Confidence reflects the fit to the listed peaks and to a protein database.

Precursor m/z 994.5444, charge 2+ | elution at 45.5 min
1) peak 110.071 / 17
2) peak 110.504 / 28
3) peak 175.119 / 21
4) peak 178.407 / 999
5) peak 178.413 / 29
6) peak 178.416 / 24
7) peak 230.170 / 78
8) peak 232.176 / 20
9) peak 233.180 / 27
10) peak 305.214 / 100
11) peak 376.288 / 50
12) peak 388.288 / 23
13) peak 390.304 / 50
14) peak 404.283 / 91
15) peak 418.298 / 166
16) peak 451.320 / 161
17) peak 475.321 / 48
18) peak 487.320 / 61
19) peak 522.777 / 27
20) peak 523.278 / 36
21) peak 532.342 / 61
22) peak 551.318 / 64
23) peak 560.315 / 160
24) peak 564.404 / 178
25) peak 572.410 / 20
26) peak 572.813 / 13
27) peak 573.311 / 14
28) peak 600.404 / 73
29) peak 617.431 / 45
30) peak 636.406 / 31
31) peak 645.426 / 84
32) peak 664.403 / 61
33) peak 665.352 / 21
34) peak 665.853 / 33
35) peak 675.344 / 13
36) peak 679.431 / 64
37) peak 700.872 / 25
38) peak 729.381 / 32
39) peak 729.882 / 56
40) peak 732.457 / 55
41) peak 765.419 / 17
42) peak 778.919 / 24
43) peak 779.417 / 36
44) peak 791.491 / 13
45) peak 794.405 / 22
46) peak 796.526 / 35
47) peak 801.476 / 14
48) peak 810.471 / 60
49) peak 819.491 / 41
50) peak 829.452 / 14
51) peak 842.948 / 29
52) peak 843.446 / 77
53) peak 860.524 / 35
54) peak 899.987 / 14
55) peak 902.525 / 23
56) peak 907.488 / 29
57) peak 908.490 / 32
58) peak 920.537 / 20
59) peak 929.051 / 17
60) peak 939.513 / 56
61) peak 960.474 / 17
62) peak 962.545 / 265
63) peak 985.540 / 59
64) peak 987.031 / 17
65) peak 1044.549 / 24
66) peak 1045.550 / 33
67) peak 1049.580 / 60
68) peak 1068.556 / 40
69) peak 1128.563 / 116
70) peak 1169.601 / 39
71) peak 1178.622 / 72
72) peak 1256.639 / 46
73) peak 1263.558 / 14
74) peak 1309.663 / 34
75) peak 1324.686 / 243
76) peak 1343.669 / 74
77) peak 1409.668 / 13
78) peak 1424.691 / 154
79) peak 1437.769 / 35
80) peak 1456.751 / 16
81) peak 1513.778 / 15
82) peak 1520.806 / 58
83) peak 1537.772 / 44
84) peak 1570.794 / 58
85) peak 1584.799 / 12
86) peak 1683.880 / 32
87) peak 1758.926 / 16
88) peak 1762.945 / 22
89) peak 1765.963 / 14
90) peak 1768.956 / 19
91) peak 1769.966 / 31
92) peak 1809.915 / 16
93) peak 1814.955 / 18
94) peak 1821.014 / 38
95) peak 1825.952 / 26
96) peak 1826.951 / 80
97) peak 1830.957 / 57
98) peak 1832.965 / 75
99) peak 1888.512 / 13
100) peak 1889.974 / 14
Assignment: [TMTpro]-LGGISSTEEMDLK[TMTpro] (prob. 99%)
Modifications: a TMTpro tag on the N-terminus and a TMTpro tag on K13; Share of listed intensity explained: 34%; Backbone bonds with an ion: 12 of 12; Organism: Homo sapiens; Order taken from the database: none
Assignments:
- cleaved tag, 305.21
- a1, 390.30
- b1, 418.30
- y1, 451.32
- b2, 475.32
- b3, 532.34
- y2, 564.40
- a4, 617.43
- b4, 645.43
- y3, 679.43
- b5, 732.46
- a6, 791.49
- b6-H2O, 801.48
- y4, 810.47
- b6, 819.49
- b7-H2O, 902.53
- b7, 920.54
- y5, 939.51
- p-H2O 2+, 985.54
- b8, 1049.58
- y6, 1068.56
- y7, 1169.60
- b9, 1178.62
- y8, 1256.64
- b10, 1309.66
- y9, 1343.67
- b11, 1424.69
- y10, 1456.75
- y11, 1513.78
- b12, 1537.77
- y12, 1570.79

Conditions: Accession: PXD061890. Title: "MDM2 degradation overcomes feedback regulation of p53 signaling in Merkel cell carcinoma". Taxonomy: Homo sapiens. The protease here was trypsin. Spectra were recorded on Orbitrap Fusion Lumos using HCD fragmentation.